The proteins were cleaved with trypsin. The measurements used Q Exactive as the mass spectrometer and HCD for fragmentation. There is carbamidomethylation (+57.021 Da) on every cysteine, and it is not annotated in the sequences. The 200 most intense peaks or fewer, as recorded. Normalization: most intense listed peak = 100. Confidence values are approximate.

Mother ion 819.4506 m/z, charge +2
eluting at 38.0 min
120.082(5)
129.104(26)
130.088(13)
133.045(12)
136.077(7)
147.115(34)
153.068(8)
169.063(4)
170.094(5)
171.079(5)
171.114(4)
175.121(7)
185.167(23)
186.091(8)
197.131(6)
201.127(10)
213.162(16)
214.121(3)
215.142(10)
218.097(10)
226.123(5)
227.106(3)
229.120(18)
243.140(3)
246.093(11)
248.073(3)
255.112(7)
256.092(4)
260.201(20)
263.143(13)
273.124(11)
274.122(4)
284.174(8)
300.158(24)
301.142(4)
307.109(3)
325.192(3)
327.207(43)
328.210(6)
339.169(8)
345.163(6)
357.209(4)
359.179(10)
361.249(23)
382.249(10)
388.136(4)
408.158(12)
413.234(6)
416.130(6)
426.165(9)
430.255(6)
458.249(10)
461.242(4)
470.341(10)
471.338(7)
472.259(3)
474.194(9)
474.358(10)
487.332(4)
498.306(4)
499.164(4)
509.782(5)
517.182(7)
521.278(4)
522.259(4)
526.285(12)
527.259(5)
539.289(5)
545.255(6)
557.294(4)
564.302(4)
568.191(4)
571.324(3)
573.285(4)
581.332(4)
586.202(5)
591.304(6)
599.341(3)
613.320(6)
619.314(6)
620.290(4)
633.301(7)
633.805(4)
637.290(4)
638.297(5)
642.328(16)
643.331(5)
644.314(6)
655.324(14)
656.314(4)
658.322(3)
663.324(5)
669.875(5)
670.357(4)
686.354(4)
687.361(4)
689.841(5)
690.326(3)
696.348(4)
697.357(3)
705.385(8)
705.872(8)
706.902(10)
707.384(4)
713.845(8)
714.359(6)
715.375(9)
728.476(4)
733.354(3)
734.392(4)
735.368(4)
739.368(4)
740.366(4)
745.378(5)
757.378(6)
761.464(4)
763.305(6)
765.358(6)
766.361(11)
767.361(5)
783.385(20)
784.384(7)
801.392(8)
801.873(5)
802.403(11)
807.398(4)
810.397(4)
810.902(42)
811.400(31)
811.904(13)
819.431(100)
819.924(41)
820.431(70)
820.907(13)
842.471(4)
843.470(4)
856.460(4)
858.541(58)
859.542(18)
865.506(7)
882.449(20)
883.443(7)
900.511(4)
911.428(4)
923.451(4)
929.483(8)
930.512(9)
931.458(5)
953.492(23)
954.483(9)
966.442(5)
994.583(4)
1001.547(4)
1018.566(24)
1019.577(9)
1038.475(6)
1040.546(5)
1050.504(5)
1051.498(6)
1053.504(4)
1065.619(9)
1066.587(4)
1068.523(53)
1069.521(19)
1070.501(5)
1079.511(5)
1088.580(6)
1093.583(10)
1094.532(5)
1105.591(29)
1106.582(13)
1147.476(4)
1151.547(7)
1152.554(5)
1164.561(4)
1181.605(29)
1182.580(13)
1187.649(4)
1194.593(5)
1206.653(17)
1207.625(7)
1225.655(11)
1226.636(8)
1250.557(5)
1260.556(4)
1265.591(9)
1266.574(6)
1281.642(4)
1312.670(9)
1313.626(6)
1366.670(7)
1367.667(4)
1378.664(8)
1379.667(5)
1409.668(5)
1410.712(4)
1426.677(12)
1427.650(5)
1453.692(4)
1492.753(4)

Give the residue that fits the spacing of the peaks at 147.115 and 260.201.
A residue mass of 113.084, that of leucine or isoleucine (L/I), matches the observed gap of 113.086.

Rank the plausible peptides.
VEALCAEHQINLIK (99%)

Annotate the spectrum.
129.104 (y1-H2O) | 130.088 (y1-NH3) | 133.045 (immonium C(cam)) | 147.115 (y1) | 201.127 (a2) | 229.120 (b2) | 260.201 (y2) | 300.158 (b3) | 413.234 (b4) | 487.332 (y4) | 613.320 (y10 2+) | 633.301 (b11 2+) | 633.805 (b11 2+ isotope) | 644.314 (b6) | 669.875 (y11 2+) | 689.841 (b12 2+) | 705.385 (y12 2+) | 728.476 (y6) | 994.583 (y8) | 1038.475 (b9) | 1065.619 (y9) | 1151.547 (b10) | 1152.554 (b10 isotope) | 1207.625 (y10-H2O) | 1225.655 (y10) | 1265.591 (b11) | 1378.664 (b12) | 1379.667 (b12 isotope)

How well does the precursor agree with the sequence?
m/z calculated: 819.4376. Resulting error: +15.8 ppm.

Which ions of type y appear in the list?
y1, y2, y4, y6, y8, y9, y10, y11 and y12.

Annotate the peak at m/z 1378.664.
The ion at m/z 1378.664 is b12, corresponding to the first 12 residues (VEALCAEHQINL), charge 1+.

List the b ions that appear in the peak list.
b2, b3, b4, b6, b9, b10, b11 and b12.